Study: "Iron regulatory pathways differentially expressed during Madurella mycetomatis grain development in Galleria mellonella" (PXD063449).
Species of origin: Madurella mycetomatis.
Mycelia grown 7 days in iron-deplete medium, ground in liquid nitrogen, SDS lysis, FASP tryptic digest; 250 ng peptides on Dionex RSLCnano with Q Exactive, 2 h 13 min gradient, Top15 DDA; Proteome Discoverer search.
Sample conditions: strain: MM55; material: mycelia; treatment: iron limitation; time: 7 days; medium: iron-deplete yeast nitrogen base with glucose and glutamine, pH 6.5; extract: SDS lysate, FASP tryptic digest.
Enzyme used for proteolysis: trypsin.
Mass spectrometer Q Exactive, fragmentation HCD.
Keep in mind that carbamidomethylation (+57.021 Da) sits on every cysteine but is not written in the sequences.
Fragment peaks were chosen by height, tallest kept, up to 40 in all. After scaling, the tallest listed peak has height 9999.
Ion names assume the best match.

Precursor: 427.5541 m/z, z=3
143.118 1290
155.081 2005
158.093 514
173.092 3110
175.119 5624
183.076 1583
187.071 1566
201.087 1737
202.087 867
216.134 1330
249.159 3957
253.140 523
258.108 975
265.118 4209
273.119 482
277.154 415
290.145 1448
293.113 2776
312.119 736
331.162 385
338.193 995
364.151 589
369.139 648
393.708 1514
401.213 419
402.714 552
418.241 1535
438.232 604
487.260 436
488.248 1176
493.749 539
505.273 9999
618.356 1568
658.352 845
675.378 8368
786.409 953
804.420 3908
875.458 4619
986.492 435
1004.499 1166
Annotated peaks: y_1 +R at 175.119, y_2 +D at 290.145, y_3 +K at 418.241, y_4 +S at 505.273, y_4++ at 253.140, y_5 +I at 618.356, y_6 +G at 675.378, y_6++ at 338.193, y_7 +E at 804.420, y_7++ at 402.714, y_8 +A at 875.458, y_8++ at 438.232, y_9 +E at 1004.499, b_2 +LY at 277.154, y_1-NH3 at 158.093, y_2-NH3 at 273.119, y_3-NH3 at 401.213, y_4-H2O at 487.260, y_4-NH3 at 488.248, y_6-NH3 at 658.352, y_7-H2O at 786.409, y_7-H2O++ at 393.708, y_9-H2O at 986.492, y_9-H2O++ at 493.749, a_2 at 249.159, internal EA-CO at 173.092, internal EA-H2O at 183.076, internal EG at 187.071, internal EA at 201.087, internal SK at 216.134, internal AEG at 258.108, internal YE-CO at 265.118, internal YE at 293.113, internal SKD at 331.162, internal YEA at 364.151
Likeliest peptide: LYEAEGISKDR
ID confidence: 0.99
Molecular formula: C55H89N15O20; Calculated monoisotopic mass: 1279.6408 Da; Matched intensity: 93%; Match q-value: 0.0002; Organism: Madurella mycetomatis; Neutral mass: 1279.640 Da